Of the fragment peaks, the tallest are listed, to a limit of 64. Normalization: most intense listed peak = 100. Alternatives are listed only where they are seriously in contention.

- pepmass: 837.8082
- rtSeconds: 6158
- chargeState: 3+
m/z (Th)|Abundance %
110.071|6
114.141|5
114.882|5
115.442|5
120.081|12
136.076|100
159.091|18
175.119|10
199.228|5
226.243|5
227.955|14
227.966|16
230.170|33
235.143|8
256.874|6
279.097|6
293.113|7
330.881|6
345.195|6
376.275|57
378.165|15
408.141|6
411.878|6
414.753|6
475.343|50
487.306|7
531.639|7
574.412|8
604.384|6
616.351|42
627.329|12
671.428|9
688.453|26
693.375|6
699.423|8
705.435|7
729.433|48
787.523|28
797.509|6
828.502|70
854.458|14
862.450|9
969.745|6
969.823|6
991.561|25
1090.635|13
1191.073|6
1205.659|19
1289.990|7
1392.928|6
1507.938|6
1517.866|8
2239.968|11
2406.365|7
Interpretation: (+229.16)-GSLEIVYVDYENIVNVVK(+229.16)
Probability: 0.99
PTMs: a TMT 6/10/11-plex tag on the N-terminus and a TMT 6/10/11-plex tag on K18; Share of listed intensity explained: 67%; Protein match: Pyruvate kinase (Pyk, O62619); Taxon: Drosophila melanogaster; Observed mass: 2510.403 Da
Assignments: y1 376.275 | y2 475.343 | y3 574.412 | y4 688.453 | y5 787.523 | b3 487.306 | b4 616.351 | b5 729.433 | b6 828.502 | b7 991.561 | b8 1090.635 | b9 1205.659 | y4-NH3 671.428 | internal-DY 279.097 | internal-YE 293.113 | internal-YVD 378.165 | internal-DYE 408.141 | imm Y 136.076 | tag ion 230.170

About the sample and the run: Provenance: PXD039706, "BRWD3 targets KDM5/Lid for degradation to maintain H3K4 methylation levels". The sample was obtained from Drosophila melanogaster. The sample: material: embryos; time: 18-24 h after egg laying; extract: anti-HA immunoprecipitation; mixed conditions: BRWD3-HA IP and Oregon-R control IP, 3 replicates each. Protease for the digest: trypsin. Mass spectrometer Orbitrap Fusion, fragmentation HCD.